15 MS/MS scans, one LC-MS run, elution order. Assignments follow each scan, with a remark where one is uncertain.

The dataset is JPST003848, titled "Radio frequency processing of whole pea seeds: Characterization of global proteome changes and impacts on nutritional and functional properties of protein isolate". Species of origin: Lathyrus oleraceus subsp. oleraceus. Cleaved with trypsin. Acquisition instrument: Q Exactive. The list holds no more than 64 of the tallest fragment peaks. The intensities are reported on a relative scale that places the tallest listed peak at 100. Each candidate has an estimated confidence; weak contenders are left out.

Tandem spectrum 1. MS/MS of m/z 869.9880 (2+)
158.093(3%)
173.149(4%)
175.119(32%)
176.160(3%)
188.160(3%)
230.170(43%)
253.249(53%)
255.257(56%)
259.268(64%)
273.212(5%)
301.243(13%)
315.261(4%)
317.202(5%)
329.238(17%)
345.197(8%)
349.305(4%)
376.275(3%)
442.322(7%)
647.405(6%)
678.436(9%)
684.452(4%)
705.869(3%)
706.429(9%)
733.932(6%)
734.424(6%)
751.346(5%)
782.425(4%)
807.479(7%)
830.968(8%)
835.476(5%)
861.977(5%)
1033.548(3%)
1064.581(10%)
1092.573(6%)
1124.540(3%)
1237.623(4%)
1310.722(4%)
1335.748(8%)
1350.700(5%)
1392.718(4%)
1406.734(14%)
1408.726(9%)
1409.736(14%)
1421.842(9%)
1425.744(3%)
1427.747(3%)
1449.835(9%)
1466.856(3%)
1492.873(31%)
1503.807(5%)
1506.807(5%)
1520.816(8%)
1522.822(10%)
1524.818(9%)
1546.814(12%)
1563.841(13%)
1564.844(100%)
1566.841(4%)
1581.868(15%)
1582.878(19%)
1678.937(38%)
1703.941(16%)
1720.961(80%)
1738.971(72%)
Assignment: [TMT6plex]-VLLEEQEK[TMT6plex]DR with a sodium ion in place of a proton (+21.982 Da); the site is not settled [very likely, 90%]
Measured neutral mass: 1737.961 Da
What each peak is:
158.093 → y1-NH3
175.119 → y1
230.170 → whole tag
301.243 → a1
329.238 → b1
442.322 → b2
647.405 → y3
678.436 → a4
705.869 → y9++
706.429 → b4
807.479 → a5
835.476 → b5
1033.548 → y6
1064.581 → a7
1092.573 → b7
1392.718 → y9-H2O
1421.842 → a8
1449.835 → b8
1564.844 → b9
1738.971 → precursor

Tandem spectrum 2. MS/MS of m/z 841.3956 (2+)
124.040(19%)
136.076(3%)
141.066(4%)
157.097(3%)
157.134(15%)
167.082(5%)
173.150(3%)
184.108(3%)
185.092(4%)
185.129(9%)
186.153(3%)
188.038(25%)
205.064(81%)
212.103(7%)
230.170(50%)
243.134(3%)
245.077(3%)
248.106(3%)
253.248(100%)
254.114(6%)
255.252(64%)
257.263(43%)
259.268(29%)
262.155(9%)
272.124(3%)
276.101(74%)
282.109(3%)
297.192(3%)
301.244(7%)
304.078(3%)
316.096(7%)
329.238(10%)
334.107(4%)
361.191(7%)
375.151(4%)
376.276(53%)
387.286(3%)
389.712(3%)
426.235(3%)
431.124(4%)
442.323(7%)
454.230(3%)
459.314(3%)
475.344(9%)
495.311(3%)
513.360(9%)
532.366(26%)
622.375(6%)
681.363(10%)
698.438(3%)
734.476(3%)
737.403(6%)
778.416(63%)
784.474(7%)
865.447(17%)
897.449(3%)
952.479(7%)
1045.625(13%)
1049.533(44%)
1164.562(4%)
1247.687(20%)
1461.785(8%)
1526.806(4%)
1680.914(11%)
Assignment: GM[+15.9949]AIEDPSSPC[+45.9877]GVK[+229.1629] [very likely, 90%]
Measured neutral mass: 1680.777 Da
What each peak is:
141.066 → b2-CH4SO
157.097 → int GV
157.134 → int AI-CO
167.082 → int PS-H2O
185.092 → int PS
185.129 → int AI
205.064 → b2
212.103 → b3-CH4SO
230.170 → whole tag
243.134 → int IE
245.077 → int ED
248.106 → a3
254.114 → int PSS-H2O
272.124 → int PSS
276.101 → b3
304.078 → int PC[+45.9877]G
376.276 → y1
454.230 → b5-CH4SO
475.344 → y2
532.366 → y3
681.363 → y4
778.416 → y5
865.447 → y6
952.479 → y7
1049.533 → y8
1164.562 → y9

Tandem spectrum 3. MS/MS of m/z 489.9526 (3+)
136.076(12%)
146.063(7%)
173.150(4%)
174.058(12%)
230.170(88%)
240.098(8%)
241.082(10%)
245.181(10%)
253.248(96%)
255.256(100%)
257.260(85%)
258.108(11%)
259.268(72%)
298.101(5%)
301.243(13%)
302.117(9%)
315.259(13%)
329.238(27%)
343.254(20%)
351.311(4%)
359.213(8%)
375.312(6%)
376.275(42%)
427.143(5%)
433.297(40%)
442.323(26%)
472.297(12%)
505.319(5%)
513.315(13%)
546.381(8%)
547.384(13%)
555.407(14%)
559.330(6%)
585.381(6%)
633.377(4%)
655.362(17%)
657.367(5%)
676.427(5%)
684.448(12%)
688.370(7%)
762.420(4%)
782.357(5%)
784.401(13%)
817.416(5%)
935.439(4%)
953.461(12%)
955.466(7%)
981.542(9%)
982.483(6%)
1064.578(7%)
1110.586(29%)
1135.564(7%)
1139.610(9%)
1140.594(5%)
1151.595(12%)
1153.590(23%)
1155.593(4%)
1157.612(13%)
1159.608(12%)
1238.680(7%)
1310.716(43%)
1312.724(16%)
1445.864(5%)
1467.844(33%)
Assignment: [TMT6plex]-VLLEEQEK[TMT6plex] with a sodium ion in place of a proton (+21.982 Da); the site is not settled [very likely, 90%]
Measured neutral mass: 1466.836 Da
What each peak is:
230.170 → whole tag
301.243 → a1
329.238 → b1
376.275 → y1
442.323 → b2
555.407 → b3
655.362 → y3
684.448 → b4
784.401 → y4
1139.610 → y7
1467.844 → precursor

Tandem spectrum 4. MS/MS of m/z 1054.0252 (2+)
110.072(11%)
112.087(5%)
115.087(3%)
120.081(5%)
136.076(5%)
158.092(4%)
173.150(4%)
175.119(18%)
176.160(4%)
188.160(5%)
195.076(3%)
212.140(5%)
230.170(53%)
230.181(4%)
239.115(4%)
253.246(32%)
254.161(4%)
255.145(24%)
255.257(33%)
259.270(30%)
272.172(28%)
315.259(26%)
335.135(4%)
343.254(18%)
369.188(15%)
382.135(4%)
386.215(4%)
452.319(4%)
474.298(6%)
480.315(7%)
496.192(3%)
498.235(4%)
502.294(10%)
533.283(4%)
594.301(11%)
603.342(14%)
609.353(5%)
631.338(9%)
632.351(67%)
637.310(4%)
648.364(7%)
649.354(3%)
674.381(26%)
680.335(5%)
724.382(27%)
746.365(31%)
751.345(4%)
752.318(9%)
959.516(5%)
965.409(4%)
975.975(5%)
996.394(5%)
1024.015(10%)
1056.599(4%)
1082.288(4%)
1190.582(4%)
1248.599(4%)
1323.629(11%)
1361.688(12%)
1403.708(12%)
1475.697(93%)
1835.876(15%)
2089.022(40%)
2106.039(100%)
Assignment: [TMT6plex]-LHEDLAGSSQADVFNPR plus a sodium ion in place of a proton (+21.982 Da), site not determined [very likely, 90%]
Measured neutral mass: 2106.036 Da
What each peak is:
110.072 → imm. H
112.087 → imm. R-NH3
120.081 → imm. F
158.092 → y1-NH3
175.119 → y1
230.170 → whole tag
254.161 → y2-H2O
255.145 → y2-NH3
272.172 → y2
315.259 → a1
343.254 → b1
369.188 → y3-NH3
386.215 → y3
452.319 → a2
480.315 → b2
533.283 → y4
603.342 → a3
631.338 → b3
632.351 → y5
746.365 → b4
1248.599 → y12
1361.688 → y13
1475.697 → b12
1835.876 → b15

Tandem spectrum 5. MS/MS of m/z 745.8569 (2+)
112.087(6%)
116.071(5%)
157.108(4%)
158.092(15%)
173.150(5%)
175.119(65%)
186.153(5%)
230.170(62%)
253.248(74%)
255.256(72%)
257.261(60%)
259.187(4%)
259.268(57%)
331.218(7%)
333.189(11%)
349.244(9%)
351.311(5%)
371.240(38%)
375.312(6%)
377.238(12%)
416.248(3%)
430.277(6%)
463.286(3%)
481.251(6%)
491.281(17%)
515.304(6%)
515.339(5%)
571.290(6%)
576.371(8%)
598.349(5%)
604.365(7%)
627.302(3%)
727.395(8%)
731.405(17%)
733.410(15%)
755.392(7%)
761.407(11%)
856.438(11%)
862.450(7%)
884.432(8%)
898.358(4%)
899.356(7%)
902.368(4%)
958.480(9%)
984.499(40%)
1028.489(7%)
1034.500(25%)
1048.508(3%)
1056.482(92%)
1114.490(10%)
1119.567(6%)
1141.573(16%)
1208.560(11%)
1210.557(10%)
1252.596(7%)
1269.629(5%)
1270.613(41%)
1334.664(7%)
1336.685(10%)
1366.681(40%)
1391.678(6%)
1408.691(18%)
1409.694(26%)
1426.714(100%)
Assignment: [TMT6plex]-FNLEEGDIM[Oxidation]R and a sodium ion in place of a proton (+21.982 Da), position not fixed by the fragments [very likely, 90%]
Measured neutral mass: 1489.699 Da
What each peak is:
112.087 → imm. R-NH3
157.108 → y1-H2O
158.092 → y1-NH3
175.119 → y1
230.170 → whole tag
349.244 → a1
371.240 → y3-CH4SO
377.238 → b1
463.286 → a2
491.281 → b2
576.371 → a3
604.365 → b3
733.410 → b4
856.438 → a5
884.432 → b5
1028.489 → a7
1056.482 → b7
1114.490 → y9
1252.596 → b9-CH4SO

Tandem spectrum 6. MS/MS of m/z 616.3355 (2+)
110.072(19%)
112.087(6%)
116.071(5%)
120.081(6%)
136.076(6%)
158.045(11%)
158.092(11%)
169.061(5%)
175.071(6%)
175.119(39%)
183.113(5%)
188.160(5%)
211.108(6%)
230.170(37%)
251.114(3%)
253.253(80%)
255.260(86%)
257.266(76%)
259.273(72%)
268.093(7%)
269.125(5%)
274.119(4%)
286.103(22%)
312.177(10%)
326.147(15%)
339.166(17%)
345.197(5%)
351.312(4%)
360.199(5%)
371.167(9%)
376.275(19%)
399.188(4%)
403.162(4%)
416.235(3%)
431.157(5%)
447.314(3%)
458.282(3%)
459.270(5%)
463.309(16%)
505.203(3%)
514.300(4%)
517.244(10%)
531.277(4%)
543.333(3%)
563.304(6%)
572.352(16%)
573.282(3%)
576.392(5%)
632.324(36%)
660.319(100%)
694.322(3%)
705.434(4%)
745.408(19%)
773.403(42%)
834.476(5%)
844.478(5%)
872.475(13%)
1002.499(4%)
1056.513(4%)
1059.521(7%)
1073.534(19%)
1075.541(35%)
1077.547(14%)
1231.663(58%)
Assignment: [TMT6plex]-GD[Dehydrated]FELVGQR [very likely, 85%]
Calculated monoisotopic mass: 1230.6560 Da
Error: +0.4 ppm
Measured neutral mass: 1230.656 Da
What each peak is:
112.087 → imm. R-NH3
120.081 → imm. F
158.092 → y1-NH3
175.119 → y1
230.170 → whole tag
360.199 → y3
459.270 → y4
531.277 → b3
572.352 → y5
632.324 → a4
660.319 → b4
745.408 → a5
773.403 → b5
844.478 → a6
872.475 → b6
1231.663 → precursor

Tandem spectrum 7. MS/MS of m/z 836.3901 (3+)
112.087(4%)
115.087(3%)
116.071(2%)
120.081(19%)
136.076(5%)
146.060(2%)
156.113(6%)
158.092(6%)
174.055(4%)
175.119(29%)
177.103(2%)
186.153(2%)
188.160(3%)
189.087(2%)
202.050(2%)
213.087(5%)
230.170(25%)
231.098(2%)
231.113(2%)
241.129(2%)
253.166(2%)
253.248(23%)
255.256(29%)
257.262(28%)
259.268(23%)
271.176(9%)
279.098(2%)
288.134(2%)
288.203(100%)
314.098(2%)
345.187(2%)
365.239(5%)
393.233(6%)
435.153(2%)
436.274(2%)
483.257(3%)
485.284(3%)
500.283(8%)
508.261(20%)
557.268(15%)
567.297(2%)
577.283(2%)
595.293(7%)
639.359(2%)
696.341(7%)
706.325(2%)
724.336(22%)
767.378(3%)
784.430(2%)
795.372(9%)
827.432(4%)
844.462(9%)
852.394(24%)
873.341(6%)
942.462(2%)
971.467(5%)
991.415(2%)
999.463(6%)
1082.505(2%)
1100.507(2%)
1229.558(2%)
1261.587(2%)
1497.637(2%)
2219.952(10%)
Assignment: [TMT6plex]-YDSEAGFTETW[Dioxidation]DSTRPDLR [very likely, 85%]
Calculated monoisotopic mass: 2506.1451 Da
Error: +1.3 ppm
Measured neutral mass: 2506.148 Da
What each peak is:
112.087 → imm. R-NH3
120.081 → imm. F
136.076 → imm. Y
158.092 → y1-NH3
175.119 → y1
189.087 → int ST
213.087 → int PD
230.170 → whole tag
231.098 → int TE
271.176 → y2-NH3
288.203 → y2
345.187 → int STR
365.239 → a1
393.233 → b1
435.153 → int TW[Dioxidation]D
483.257 → y4-NH3
500.283 → y4
508.261 → b2
567.297 → a3
577.283 → b3-H2O
595.293 → b3
639.359 → y5-NH3
696.341 → a4
706.325 → b4-H2O
724.336 → b4
767.378 → a5
795.372 → b5
827.432 → y7-NH3
844.462 → y7
852.394 → b6
942.462 → y8-NH3
971.467 → a7
999.463 → b7
1082.505 → b8-H2O
1100.507 → b8
1229.558 → b9
1261.587 → y10-NH3
2219.952 → b17

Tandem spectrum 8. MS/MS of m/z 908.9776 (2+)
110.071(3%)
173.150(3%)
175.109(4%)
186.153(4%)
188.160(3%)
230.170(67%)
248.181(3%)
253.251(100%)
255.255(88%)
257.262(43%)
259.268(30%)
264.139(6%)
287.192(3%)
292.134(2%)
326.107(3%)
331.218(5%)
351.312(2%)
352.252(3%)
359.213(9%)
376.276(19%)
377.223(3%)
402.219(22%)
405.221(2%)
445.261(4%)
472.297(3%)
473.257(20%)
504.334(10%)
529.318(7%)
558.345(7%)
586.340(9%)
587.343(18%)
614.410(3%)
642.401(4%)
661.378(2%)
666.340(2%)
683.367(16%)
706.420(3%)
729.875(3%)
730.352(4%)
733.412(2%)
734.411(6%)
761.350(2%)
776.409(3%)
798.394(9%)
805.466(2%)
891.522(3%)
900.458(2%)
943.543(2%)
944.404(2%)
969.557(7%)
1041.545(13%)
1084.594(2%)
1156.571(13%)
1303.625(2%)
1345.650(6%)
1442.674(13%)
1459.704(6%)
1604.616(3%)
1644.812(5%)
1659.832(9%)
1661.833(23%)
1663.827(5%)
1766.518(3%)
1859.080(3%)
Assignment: [TMT6plex]-ELGLYVDDNGNK[TMT6plex] with a sodium ion in place of a proton (+21.982 Da); the site is not settled [toss-up, 40%]
Measured neutral mass: 1815.941 Da
What each peak is:
230.170 → whole tag
331.218 → a1
359.213 → b1
376.276 → y1
472.297 → b2
529.318 → b3
614.410 → a4
642.401 → b4
661.378 → y4
729.875 → y11++
776.409 → y5
805.466 → b5
900.458 → precursor-NH3++
1041.545 → b7
1156.571 → b8
1345.650 → y10

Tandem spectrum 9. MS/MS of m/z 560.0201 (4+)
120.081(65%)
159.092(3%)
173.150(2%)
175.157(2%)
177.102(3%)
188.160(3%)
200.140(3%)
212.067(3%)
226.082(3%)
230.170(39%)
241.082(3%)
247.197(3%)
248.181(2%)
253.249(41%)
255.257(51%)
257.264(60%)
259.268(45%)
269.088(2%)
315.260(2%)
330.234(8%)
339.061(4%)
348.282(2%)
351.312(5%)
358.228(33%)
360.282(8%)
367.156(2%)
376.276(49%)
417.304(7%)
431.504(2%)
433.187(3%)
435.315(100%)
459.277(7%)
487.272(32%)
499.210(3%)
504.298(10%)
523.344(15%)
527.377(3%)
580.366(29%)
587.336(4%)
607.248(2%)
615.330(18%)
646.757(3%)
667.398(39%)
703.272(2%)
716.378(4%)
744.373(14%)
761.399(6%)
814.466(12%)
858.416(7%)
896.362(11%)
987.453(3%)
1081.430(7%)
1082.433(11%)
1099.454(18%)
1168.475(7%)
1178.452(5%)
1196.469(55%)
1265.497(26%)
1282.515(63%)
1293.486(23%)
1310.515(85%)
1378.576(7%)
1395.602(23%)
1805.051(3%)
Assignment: [TMT6plex]-QEQENEGNNIFSGFK[TMT6plex] with a calcium ion in place of two protons (+37.947 Da) (unlocalised) [very likely, 90%]
Measured neutral mass: 2236.051 Da
What each peak is:
120.081 → imm. F
230.170 → whole tag
330.234 → a1
339.061 → int NE[Cation:Ca]G
358.228 → b1
376.276 → y1
459.277 → a2
487.272 → b2
523.344 → y2
580.366 → y3
587.336 → a3
615.330 → b3
667.398 → y4
716.378 → a4
744.373 → b4
814.466 → y5
858.416 → b5
1082.433 → b7
1168.475 → a8
1178.452 → b8-H2O
1196.469 → b8
1282.515 → a9
1293.486 → b9-NH3
1310.515 → b9

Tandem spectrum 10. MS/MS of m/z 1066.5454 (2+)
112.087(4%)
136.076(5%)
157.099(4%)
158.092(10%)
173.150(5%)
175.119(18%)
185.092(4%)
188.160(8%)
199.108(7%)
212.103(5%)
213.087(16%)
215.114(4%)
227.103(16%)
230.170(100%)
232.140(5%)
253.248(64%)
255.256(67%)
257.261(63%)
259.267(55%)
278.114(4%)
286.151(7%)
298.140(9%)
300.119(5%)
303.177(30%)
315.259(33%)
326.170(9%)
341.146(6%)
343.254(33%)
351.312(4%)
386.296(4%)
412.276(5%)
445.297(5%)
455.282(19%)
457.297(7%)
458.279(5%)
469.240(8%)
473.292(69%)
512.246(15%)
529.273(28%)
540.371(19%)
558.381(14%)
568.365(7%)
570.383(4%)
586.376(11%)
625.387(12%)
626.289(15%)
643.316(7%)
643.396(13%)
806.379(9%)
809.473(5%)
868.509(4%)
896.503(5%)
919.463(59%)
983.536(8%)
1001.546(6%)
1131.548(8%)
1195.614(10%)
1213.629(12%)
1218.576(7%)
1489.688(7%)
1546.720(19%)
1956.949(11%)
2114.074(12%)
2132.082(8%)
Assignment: unknown
Measured neutral mass: 2131.076 Da

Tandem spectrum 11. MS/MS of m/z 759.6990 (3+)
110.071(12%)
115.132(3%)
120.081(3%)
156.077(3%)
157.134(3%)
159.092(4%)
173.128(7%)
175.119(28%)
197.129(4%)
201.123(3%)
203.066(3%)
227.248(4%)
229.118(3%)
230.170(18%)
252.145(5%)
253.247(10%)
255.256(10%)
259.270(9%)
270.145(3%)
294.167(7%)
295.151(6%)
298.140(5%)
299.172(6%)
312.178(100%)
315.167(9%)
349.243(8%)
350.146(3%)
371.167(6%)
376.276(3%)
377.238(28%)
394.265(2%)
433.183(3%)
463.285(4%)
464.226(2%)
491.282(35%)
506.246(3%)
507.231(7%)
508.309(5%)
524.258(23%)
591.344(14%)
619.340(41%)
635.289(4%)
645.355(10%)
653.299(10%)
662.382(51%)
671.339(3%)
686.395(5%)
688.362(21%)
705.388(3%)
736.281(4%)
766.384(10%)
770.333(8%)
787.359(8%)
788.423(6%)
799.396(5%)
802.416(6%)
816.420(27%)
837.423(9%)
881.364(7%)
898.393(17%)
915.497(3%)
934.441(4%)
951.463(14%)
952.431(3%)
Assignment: [+229.1629]-FNQC[+47.9847]QLDSINALEPDHR [toss-up, 40%]
Measured neutral mass: 2276.075 Da
What each peak is:
110.071 → imm. H
120.081 → imm. F
173.128 → int SI-CO
175.119 → y1
201.123 → int SI
203.066 → int DS
229.118 → int LD
230.170 → whole tag
294.167 → y2-H2O
295.151 → y2-NH3
299.172 → int INA
312.178 → y2
315.167 → int SIN
349.243 → a1
350.146 → int PDH
377.238 → b1
463.285 → a2
491.282 → b2
506.246 → y4-H2O
507.231 → y4-NH3
524.258 → y4
591.344 → a3
619.340 → b3
635.289 → y5-H2O
653.299 → y5
766.384 → y6
770.333 → b4
837.423 → y7
881.364 → b5-NH3
898.393 → b5
934.441 → y8-NH3
951.463 → y8

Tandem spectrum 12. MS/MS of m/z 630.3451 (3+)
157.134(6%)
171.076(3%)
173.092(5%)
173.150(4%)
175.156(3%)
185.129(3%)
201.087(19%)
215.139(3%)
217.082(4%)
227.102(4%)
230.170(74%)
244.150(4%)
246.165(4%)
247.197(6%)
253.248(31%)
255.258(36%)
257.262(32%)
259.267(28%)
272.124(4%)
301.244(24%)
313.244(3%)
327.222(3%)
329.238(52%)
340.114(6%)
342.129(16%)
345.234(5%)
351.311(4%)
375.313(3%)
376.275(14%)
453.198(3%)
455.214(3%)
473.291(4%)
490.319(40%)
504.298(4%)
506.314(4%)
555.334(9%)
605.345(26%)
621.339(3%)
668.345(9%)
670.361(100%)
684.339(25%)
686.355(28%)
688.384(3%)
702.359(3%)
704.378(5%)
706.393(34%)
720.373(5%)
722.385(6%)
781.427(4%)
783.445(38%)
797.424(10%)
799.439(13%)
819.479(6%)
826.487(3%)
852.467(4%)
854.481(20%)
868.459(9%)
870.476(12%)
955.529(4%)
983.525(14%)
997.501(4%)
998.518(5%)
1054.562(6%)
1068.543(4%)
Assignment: unknown
Measured neutral mass: 1888.013 Da

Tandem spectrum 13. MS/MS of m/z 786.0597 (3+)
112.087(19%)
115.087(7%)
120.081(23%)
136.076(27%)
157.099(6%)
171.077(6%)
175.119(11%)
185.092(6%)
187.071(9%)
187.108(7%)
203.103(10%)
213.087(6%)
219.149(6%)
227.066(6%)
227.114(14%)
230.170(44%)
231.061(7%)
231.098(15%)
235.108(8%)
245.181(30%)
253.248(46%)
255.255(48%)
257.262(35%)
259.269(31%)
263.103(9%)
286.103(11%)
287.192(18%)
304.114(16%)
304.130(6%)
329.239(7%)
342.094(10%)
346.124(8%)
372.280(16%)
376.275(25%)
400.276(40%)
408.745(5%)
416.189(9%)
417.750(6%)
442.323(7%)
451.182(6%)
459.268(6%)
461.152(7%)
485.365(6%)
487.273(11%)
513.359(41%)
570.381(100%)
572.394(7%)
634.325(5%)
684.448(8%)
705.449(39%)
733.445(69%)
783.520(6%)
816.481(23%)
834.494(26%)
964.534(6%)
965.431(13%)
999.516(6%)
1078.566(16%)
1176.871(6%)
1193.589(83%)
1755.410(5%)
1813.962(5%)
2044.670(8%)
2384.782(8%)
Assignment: [TMT6plex]-VIELVGEN[Deamidated]DNM[Oxidation]FLTGESSR [long shot, 10%]; alternatively [TMT6plex]-VIELVGENDNM[Oxidation]FLTGESSR with an M+1 precursor [long shot, 5%]; alternatively [TMT6plex]-VIELVGENDN[Deamidated]M[Oxidation]FLTGESSR [long shot, 5%]
Deamidation and a 13C precursor both add about 1 Da.
Measured neutral mass: 2355.157 Da
What each peak is for the leading candidate:
112.087 → imm. R-NH3
120.081 → imm. F
175.119 → y1
230.170 → whole tag
329.239 → b1
442.323 → b2
684.448 → b4
783.520 → b5

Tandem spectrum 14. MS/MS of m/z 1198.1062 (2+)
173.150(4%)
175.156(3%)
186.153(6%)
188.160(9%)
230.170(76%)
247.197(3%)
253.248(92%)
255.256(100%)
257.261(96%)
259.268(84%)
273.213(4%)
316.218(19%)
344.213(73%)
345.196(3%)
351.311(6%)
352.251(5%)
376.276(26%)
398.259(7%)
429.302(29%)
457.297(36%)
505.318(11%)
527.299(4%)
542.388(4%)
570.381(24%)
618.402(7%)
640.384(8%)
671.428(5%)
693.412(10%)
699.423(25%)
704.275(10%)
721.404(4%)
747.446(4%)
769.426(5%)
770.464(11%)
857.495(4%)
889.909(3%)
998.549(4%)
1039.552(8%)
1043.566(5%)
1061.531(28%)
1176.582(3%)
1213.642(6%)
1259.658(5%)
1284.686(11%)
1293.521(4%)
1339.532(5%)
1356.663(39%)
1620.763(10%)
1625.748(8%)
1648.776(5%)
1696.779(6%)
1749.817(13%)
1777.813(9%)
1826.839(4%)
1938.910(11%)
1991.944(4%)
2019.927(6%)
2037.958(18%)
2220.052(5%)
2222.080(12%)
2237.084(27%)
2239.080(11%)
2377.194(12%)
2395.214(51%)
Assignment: [TMT6plex]-NILEASFNTDYEEIEK[TMT6plex] + a sodium ion in place of a proton (+21.982 Da) (site open) [very likely, 90%]
Measured neutral mass: 2394.198 Da
What each peak is:
230.170 → whole tag
316.218 → a1
344.213 → b1
376.276 → y1
429.302 → a2
457.297 → b2
505.318 → y2
542.388 → a3
570.381 → b3
618.402 → y3
671.428 → a4
699.423 → b4
747.446 → y4
770.464 → b5
857.495 → b6
1061.531 → y6
1620.763 → a12
1625.748 → y11
1648.776 → b12
1696.779 → y12
1749.817 → a13
1777.813 → b13
1938.910 → y14
1991.944 → a15
2019.927 → b15
2395.214 → precursor

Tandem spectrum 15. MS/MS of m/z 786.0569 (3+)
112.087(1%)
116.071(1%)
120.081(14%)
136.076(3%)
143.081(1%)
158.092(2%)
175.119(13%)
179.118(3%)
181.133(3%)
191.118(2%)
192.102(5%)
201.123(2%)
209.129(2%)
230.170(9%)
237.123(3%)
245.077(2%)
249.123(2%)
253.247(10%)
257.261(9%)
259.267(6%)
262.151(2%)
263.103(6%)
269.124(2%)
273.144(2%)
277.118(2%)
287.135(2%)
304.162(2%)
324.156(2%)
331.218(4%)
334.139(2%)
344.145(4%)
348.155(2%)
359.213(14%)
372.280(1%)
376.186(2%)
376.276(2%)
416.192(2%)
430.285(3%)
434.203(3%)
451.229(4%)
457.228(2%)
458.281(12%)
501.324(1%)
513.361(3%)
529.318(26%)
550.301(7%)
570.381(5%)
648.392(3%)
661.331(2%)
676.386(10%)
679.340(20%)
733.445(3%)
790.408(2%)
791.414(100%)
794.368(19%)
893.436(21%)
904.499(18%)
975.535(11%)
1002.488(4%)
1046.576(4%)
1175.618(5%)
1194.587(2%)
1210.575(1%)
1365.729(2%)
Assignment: unassigned
Measured neutral mass: 2355.149 Da